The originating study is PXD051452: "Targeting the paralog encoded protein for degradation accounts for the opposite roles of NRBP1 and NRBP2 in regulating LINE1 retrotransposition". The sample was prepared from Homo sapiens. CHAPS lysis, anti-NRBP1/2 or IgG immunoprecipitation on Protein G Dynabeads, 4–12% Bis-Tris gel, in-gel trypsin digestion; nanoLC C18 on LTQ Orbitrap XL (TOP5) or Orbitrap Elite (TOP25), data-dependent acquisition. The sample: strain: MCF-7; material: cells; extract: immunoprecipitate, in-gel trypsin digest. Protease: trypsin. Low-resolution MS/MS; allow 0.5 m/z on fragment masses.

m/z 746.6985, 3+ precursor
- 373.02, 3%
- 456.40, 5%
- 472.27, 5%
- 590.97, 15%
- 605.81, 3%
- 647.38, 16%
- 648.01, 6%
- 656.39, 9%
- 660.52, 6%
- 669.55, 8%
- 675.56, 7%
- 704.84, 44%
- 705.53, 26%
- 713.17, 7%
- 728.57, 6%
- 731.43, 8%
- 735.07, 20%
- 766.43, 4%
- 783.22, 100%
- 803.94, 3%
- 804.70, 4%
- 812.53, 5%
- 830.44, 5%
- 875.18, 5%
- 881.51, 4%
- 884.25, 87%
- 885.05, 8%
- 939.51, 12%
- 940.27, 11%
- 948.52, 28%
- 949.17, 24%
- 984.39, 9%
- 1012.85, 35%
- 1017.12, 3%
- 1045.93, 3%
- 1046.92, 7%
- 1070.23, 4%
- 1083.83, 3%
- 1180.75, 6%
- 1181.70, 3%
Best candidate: VDGAEW[Oxidation]GVDLPSVEAQLGSHR, 0.90
Molecular formula: C96H148N28O34 | Calculated monoisotopic mass: 2237.0713 Da | Mass error: +1.1 ppm | Explained intensity: 70% | Protein's organism: Homo sapiens | Measured neutral mass: 2237.074 Da
Peaks accounted for:
- 373.02, 3% [none]
- 456.40, 5% [y4]
- 472.27, 5% [b5]
- 590.97, 15% [y11^2]
- 605.81, 3% [none]
- 647.38, 16% [y12^2]
- 648.01, 6% [none]
- 656.39, 9% [y18^3 or b6-H2O]
- 660.52, 6% [none]
- 669.55, 8% [none]
- 675.56, 7% [y19^3]
- 704.84, 44% [y13^2]
- 705.53, 26% [none]
- 713.17, 7% [none]
- 728.57, 6% [none]
- 731.43, 8% [b7]
- 735.07, 20% [none]
- 766.43, 4% [none]
- 783.22, 100% [y15^2]
- 803.94, 3% [none]
- 804.70, 4% [none]
- 812.53, 5% [none]
- 830.44, 5% [b8]
- 875.18, 5% [none]
- 881.51, 4% [none]
- 884.25, 87% [y16^2]
- 885.05, 8% [none]
- 939.51, 12% [y17-H2O^2]
- 940.27, 11% [none]
- 948.52, 28% [y17^2]
- 949.17, 24% [none]
- 984.39, 9% [y18^2]
- 1012.85, 35% [y19^2]
- 1017.12, 3% [none]
- 1045.93, 3% [none]
- 1046.92, 7% [none]
- 1070.23, 4% [y20^2]
- 1083.83, 3% [none]
- 1180.75, 6% [y11]
- 1181.70, 3% [y11+i]